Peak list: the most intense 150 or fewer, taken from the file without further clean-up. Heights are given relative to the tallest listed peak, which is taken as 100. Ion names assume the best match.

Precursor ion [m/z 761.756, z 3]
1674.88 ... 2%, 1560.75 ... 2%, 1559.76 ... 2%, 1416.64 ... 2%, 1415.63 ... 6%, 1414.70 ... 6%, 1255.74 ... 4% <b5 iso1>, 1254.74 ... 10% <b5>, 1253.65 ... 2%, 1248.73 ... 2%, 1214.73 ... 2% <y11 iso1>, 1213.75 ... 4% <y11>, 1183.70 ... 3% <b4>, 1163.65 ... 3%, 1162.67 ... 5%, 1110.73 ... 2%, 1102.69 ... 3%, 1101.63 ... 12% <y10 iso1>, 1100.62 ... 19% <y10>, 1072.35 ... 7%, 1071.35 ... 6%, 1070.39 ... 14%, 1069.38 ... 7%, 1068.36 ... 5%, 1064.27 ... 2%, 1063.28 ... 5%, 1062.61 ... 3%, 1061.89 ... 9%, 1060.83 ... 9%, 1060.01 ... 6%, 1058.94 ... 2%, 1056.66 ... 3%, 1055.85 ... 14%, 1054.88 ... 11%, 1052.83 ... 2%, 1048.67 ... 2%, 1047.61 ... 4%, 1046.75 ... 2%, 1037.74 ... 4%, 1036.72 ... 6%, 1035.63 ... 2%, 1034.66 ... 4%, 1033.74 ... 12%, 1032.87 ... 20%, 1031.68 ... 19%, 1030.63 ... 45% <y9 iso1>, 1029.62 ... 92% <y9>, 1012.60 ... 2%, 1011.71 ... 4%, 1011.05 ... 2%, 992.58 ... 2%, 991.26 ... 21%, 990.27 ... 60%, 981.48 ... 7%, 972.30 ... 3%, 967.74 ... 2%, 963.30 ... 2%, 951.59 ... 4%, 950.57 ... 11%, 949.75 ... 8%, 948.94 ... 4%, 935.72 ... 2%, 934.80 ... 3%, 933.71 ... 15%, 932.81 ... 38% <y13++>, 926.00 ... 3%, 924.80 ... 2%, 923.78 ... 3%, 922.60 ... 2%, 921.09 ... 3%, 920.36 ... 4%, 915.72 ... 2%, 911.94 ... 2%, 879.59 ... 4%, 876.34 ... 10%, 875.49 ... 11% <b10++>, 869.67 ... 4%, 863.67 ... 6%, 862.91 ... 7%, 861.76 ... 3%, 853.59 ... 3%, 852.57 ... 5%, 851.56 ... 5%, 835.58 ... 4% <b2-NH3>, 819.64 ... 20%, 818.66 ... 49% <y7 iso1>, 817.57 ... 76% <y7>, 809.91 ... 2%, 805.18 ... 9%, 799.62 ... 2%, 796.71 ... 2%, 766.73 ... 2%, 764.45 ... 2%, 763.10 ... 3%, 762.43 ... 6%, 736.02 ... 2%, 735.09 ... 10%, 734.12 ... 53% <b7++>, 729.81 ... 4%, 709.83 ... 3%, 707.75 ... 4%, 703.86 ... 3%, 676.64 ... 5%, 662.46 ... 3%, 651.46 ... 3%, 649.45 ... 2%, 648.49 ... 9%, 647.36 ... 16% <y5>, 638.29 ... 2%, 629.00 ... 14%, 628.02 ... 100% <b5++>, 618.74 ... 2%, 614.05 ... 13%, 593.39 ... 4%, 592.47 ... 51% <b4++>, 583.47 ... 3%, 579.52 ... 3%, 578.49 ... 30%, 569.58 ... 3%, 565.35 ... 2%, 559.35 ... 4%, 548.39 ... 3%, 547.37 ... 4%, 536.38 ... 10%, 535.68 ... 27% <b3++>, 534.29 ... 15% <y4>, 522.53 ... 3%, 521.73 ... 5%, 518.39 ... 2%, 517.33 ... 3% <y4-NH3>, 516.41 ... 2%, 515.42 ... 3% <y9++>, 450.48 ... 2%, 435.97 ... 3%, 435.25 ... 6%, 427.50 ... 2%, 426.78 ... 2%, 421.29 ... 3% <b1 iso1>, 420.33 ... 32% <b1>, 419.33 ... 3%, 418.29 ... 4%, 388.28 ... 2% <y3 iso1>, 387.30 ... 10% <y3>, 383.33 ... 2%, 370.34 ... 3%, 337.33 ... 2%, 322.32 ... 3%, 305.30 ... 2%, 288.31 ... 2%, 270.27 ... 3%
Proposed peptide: [+304.2054]-DK[+304.2054]W[+31.9898]LAPDGLIFPDR (confidence 90%)
Modified residues: an iTRAQ 8-plex tag on the N-terminus, an iTRAQ 8-plex tag on K2 and dioxidation on W3 | Chemical formula: C91[13C]14H163N25[15N]2O29 | Monoisotopic mass: 2282.2520 Da | Matched intensity: 50%

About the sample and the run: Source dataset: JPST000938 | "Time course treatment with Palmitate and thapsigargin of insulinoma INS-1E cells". Source species: Rattus rattus. Sample conditions: material: INS-1E insulinoma cells; strain: INS-1E. Digestion of the proteins employed trypsin. For these measurements the instrument was LTQ Orbitrap Velos and fragmentation was done by CID. The fragment scans are low resolution (about ±0.5 m/z).